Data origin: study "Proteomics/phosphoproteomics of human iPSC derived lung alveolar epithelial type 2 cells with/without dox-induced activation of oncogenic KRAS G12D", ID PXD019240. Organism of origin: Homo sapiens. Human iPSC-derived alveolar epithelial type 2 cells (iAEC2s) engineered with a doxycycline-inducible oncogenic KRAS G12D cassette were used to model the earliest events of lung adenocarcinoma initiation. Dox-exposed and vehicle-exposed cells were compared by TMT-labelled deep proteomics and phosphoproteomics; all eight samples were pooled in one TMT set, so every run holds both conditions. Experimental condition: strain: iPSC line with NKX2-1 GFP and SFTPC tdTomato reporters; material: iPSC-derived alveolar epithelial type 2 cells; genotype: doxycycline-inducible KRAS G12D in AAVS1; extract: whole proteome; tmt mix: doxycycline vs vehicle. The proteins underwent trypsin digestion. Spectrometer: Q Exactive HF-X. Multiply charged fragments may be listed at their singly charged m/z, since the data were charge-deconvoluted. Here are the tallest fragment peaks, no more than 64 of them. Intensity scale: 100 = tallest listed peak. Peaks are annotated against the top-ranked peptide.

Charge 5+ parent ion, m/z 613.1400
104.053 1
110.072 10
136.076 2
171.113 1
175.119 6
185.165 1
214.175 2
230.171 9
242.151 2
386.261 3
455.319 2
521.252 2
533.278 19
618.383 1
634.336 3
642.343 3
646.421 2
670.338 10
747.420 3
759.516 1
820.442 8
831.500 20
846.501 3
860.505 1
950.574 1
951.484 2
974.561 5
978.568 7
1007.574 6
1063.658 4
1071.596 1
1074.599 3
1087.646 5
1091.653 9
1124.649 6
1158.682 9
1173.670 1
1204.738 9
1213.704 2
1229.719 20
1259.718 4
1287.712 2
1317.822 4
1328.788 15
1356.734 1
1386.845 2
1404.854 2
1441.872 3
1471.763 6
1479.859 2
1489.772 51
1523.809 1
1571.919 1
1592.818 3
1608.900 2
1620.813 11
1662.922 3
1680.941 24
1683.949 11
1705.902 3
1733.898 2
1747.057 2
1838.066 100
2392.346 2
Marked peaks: 104.053 imm. M, 110.072 imm. H, 136.076 imm. Y, 171.113 int VA, 175.119 y1, 230.171 intact tag, 242.151 int IQ, 455.319 int PK(+229.16), 533.278 b3, 618.383 int PK(+229.16)Y, 642.343 a4, 646.421 y3, 670.338 b4, 820.442 int PK(+229.16)YSD, 846.501 y5, 951.484 int PK(+229.16)YSDM, 974.561 y6, 1087.646 y7, 1124.649 b6, 1158.682 y8, 1229.719 y9, 1259.718 a7, 1287.712 b7, 1328.788 y10, 1356.734 b8-H2O, 1441.872 y11, 1471.763 b9-H2O, 1489.772 b9, 1592.818 a10, 1620.813 b10, 1705.902 a11, 1733.898 b11, 2392.346 y17
Call: (+229.16)-STDHPK(+229.16)YSDMIVAAIQAEK(+229.16)NR 99%
Mods: a TMT 6/10/11-plex tag on the N-terminus, a TMT 6/10/11-plex tag on K6 and a TMT 6/10/11-plex tag on K19 | Elemental formula: C125[13C]12H224N33[15N]3O40S | Precursor mass error: +0.0 ppm | Share of listed intensity explained: 50%